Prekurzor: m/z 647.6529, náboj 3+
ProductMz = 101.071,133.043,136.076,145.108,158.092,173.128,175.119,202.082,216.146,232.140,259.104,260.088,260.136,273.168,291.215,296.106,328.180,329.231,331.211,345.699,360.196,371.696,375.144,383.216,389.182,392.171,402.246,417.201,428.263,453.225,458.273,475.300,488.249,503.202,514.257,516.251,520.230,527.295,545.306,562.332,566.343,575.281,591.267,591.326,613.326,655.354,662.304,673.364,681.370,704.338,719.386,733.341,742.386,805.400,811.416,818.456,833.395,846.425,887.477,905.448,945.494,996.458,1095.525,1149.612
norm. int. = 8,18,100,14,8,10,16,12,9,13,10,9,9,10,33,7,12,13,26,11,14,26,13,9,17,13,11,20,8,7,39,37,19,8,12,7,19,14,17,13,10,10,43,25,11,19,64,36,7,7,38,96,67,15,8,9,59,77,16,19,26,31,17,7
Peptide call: (+144.10)-AIESQC(+57.02)YVIAAAQC(+57.02)GR - 99%
PTMs: an iTRAQ 4-plex tag on the N-terminus, carbamidomethylation on C6 and carbamidomethylation on C14; Error: +0.1 ppm; Share of listed intensity explained: 58%; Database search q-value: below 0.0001; Order not fixed by the main ion series: none
Matched peaks: 101.07 -> imm. Q | 133.04 -> imm. C(cam) | 136.08 -> imm. Y | 145.11 -> tag ion | 158.09 -> y1-NH3 | 175.12 -> y1 | 216.15 -> b1 | 232.14 -> y2 | 329.23 -> b2 | 375.14 -> y3-NH3 | 392.17 -> y3 | 458.27 -> b3 | 503.20 -> y4-NH3 | 520.23 -> y4 | 527.30 -> b4-H2O | 545.31 -> b4 | 591.27 -> y5 | 655.35 -> b5-H2O | 662.30 -> y6 | 673.36 -> b5 | 733.34 -> y7 | 805.40 -> a6 | 833.40 -> b6 | 846.43 -> y8 | 945.49 -> y9 | 996.46 -> b7 | 1095.53 -> b8

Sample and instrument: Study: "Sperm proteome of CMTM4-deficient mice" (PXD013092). The sample analysed here came from Mus musculus. Recorded for this sample: material: sperm; itraq mix: Cmtm4 knockout and wild type. Protease: trypsin. Measurements were performed with Q Exactive as the instrument.